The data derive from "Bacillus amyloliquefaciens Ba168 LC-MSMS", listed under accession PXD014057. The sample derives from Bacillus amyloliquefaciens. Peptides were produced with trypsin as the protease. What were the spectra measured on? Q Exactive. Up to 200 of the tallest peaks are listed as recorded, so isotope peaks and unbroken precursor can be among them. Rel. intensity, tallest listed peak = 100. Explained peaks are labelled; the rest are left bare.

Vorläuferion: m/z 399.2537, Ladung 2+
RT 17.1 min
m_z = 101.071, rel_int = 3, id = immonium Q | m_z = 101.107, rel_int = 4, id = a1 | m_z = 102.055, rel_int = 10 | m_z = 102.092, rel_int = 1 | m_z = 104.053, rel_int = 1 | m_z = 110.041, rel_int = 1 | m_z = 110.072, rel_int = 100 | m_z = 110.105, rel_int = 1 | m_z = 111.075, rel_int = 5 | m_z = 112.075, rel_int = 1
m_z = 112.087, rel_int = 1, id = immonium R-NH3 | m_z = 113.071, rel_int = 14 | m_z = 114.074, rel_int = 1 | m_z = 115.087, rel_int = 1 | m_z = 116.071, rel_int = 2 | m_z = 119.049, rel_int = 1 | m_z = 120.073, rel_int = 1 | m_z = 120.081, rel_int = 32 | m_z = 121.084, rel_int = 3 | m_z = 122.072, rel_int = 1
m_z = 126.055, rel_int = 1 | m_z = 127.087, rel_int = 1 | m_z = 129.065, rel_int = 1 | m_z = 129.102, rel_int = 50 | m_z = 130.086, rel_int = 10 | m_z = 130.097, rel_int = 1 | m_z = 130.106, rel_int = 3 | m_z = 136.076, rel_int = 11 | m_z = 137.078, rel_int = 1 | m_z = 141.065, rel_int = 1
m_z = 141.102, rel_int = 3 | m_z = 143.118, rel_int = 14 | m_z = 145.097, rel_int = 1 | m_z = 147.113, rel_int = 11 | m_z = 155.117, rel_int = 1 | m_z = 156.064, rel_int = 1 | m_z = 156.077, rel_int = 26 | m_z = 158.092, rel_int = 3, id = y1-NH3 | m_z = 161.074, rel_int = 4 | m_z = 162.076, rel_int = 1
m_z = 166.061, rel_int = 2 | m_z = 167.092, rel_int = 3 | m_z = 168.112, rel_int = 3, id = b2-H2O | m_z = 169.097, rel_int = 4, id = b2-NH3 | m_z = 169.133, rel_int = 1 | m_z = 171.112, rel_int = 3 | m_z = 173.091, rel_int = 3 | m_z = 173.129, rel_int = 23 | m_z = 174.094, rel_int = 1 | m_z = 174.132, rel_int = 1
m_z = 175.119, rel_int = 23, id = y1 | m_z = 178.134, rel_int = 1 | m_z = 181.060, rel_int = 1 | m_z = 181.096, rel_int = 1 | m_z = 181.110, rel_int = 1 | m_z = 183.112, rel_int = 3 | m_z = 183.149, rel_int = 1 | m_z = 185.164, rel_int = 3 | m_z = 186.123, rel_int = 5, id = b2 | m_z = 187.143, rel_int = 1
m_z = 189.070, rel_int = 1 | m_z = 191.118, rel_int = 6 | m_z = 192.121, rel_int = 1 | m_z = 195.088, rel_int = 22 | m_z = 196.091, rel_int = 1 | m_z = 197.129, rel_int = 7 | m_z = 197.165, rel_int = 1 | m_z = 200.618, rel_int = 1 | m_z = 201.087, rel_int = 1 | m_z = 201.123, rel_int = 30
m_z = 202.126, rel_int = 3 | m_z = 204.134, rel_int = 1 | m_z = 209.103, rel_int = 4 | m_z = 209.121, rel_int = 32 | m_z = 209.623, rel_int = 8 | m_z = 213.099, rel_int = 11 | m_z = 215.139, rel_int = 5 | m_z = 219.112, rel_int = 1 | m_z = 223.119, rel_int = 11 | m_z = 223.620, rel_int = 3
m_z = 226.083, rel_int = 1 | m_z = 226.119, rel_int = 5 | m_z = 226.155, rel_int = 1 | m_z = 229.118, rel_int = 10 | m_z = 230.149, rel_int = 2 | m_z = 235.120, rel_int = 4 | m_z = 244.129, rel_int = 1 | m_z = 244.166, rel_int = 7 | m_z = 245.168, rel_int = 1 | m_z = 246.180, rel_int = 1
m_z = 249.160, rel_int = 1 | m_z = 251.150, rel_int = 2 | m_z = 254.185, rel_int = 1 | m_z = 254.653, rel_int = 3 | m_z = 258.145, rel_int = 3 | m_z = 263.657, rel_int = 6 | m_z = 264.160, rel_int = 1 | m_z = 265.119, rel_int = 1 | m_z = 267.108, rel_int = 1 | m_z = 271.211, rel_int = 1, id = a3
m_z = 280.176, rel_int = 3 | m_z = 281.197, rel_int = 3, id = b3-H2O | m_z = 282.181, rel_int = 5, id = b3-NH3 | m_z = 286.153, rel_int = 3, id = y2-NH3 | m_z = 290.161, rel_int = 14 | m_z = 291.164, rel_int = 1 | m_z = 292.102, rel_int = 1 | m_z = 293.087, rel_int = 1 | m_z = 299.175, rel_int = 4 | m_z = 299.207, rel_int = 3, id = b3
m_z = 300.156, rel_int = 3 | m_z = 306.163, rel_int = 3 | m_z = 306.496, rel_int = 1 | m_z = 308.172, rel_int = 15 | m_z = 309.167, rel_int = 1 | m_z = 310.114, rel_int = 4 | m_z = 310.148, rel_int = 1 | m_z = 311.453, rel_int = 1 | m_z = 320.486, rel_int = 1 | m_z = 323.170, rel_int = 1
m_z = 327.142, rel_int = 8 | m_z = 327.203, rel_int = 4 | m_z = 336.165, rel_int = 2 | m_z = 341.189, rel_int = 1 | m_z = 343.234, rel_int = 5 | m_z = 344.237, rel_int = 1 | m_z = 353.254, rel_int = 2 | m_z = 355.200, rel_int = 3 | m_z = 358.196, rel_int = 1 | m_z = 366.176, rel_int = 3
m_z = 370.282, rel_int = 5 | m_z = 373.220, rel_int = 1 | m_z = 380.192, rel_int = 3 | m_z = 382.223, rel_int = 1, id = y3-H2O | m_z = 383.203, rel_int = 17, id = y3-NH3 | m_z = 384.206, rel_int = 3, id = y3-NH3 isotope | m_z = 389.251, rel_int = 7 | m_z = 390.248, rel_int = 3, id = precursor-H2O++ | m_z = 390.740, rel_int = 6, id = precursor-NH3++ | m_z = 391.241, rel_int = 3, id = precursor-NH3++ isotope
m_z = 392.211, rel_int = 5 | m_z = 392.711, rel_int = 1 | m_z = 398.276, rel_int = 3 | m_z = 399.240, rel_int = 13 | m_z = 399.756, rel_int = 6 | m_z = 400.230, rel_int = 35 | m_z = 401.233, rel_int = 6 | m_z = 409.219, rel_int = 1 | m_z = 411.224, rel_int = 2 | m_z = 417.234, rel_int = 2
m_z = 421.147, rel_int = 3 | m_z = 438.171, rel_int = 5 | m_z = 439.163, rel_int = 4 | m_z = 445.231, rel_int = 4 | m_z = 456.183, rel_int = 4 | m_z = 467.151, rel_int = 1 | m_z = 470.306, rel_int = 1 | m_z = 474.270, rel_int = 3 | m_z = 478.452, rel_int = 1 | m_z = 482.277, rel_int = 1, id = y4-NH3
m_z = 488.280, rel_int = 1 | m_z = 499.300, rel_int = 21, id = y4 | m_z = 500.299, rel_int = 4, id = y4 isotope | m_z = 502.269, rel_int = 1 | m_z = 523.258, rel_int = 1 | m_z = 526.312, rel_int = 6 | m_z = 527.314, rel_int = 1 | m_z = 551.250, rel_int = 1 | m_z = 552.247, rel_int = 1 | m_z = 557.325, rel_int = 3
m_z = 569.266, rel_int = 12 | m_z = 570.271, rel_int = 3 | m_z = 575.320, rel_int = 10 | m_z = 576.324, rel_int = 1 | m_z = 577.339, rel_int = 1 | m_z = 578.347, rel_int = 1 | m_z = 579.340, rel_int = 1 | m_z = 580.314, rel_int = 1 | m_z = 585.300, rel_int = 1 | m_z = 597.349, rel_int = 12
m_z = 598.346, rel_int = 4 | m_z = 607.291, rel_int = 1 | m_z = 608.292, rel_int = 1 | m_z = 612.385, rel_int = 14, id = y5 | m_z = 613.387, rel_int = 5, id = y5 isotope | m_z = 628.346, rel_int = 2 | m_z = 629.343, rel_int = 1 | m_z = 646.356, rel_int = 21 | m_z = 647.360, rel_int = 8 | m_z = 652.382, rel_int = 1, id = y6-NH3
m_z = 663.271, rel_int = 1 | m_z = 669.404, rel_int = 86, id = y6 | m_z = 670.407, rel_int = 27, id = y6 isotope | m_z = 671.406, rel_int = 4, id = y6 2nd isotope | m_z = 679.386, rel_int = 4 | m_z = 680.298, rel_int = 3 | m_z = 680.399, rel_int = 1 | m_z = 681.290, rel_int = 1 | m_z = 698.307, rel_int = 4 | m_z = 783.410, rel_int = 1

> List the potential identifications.
1. KGIVPQR (0.98)

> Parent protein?
YpbS family protein (PV946_00955, A0AAP3YBY1), residues 64 to 70.

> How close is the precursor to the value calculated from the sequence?
The m/z calculates to 399.2532, so the error is +1.2 ppm.